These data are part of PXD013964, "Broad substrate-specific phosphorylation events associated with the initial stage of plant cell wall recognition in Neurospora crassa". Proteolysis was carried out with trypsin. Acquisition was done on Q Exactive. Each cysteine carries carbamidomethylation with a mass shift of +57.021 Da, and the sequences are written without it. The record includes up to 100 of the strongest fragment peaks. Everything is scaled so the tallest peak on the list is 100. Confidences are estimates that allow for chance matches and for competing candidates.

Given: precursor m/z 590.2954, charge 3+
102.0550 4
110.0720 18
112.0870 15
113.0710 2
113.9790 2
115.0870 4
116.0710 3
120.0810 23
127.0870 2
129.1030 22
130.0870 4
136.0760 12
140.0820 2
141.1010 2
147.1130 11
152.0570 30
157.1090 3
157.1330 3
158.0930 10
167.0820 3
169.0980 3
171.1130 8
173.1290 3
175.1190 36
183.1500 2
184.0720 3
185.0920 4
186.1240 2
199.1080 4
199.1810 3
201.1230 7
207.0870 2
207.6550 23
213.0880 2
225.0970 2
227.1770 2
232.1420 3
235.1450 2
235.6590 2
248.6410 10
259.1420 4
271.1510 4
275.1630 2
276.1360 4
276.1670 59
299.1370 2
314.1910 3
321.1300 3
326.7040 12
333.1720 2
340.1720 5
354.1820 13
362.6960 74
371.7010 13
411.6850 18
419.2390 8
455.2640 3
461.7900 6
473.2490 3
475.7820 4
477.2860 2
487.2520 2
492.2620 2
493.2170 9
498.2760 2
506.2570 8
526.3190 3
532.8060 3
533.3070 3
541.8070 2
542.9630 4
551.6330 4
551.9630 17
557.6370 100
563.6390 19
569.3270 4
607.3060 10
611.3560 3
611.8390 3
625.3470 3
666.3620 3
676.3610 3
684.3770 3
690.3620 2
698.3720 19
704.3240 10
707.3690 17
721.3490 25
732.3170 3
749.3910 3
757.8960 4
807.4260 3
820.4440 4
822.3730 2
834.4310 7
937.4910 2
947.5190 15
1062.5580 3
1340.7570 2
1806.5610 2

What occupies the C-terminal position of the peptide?
Arginine, symbol R.

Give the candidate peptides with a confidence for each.
RNS[Phospho]RLDLINTTETR
Estimated confidence: firm, 99%

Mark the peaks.
175.1190 y_1; 276.1670 y_2; 506.2570 y_4; 607.3060 y_5; 721.3490 y_6; 834.4310 y_7; 947.5190 y_8; 666.3620 y_11^2; 271.1510 b_2; 411.6850 b_6^2; 157.1090 y_1-H2O; 158.0930 y_1-NH3; 259.1420 y_2-NH3; 704.3240 y_6-NH3; 757.8960 y_13-H3PO4^2; 340.1720 b_3-H3PO4; 248.6410 b_4-H3PO4^2; 362.6960 b_6-H3PO4^2; 419.2390 b_7-H3PO4^2; 475.7820 b_8-H3PO4^2; 532.8060 b_9-H3PO4^2; 698.3720 b_12-H3PO4^2; 557.6370 precursor-H3PO4^3; 199.1810 internal LI-CO; 227.1770 internal LI; 102.0550 Imm-E; 112.0870 Imm-R-NH3; 533.3070 b_9-H3PO4^2 M+1

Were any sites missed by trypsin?
2 missed, following R1 and R4.

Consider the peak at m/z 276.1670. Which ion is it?
The annotation at m/z 276.1670 is y_2, which stands for the last 2 residues (TR), charge 1+.